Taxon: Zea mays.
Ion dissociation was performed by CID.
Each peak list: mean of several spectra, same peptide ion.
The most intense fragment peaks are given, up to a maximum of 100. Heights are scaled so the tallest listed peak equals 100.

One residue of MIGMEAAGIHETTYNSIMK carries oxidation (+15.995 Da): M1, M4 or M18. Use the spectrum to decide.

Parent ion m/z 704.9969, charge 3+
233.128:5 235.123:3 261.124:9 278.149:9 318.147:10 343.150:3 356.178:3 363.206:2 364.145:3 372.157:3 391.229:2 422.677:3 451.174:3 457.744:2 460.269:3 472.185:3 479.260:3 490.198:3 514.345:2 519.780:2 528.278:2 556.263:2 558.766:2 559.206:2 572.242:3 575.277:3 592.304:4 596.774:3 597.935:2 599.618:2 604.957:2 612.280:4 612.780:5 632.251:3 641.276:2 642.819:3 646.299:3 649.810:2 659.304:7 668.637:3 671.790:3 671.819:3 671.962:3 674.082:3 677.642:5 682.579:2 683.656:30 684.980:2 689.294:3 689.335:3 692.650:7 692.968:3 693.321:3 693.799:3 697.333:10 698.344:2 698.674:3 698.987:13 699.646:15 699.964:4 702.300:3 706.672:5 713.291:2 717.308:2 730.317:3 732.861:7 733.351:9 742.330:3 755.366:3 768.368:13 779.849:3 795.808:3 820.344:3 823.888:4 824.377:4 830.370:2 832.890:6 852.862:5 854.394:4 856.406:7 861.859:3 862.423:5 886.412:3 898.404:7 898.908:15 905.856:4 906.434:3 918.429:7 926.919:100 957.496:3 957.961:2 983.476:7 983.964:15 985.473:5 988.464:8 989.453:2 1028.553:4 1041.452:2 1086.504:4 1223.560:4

The modification is assigned to M1: M[Oxidation]IGMEAAGIHETTYNSIMK. The modification must be on M1, not on M4, to fit b3 at 318.147, y16^2 at 898.404 and y17^2 at 926.919. Localization to M1 is in line with b3 at 318.147, y14^2 at 768.368 and y17^2 at 926.919; localization to M18 is not.

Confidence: 99%
Fragment annotation:
* 233.13 = a2
* 261.12 = b2
* 278.15 = y2
* 318.15 = b3
* 391.23 = y3
* 575.28 = y5-NH3
* 592.30 = y5
* 612.28 = y10^2
* 612.78 = y10^2 iso1
* 683.66 = precursor-CH4SO^3
* 697.33 = y12^2
* 698.99 = precursor-H2O^3
* 702.30 = b7-H2O
* 732.86 = y13^2
* 733.35 = y13^2 iso1
* 755.37 = y6
* 768.37 = y14^2
* 823.89 = y15-H2O^2
* 824.38 = y15-NH3^2
* 832.89 = y15^2
* 852.86 = b16-H2O^2
* 856.41 = y7
* 861.86 = b16^2
* 898.40 = y16^2
* 898.91 = y16^2 iso1
* 918.43 = b17^2
* 926.92 = y17^2
* 983.48 = y18^2
* 983.96 = y18^2 iso1
* 1086.50 = y9
* 1223.56 = y10